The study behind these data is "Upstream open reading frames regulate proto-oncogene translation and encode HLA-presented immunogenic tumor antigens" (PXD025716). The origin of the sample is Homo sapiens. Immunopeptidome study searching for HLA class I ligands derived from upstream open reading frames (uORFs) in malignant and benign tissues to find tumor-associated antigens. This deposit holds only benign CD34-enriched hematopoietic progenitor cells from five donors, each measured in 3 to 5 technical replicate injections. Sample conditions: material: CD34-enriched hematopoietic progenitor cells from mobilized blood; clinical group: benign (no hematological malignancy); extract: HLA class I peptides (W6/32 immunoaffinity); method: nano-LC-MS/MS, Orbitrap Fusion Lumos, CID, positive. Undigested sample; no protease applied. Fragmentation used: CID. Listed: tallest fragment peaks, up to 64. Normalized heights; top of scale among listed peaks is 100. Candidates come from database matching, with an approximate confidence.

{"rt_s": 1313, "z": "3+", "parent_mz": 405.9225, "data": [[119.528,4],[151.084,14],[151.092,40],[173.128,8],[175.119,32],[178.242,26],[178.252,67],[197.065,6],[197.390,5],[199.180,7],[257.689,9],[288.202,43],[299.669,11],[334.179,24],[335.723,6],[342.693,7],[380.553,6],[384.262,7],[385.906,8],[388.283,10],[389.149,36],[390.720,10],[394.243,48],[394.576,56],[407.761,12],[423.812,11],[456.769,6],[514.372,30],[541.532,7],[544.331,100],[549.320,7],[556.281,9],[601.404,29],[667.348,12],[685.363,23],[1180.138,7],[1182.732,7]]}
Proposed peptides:
* KARTSASIILR [very high]
Modifications: none
Bonds covered: 4 of 10
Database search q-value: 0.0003
From protein: T-complex protein 1 subunit alpha (TCP1, P17987)
Taxon: Homo sapiens
Precursor neutral mass: 1214.746 Da
Stretches of unproven order: K1-A6
Ions assigned: 175.119: y1; 257.689: y4^2+; 288.202: y2; 299.669: b6-17^2+; 342.693: b7-18^2+; 384.262: y3-17; 514.372: y4; 601.404: y5; 685.363: b7-17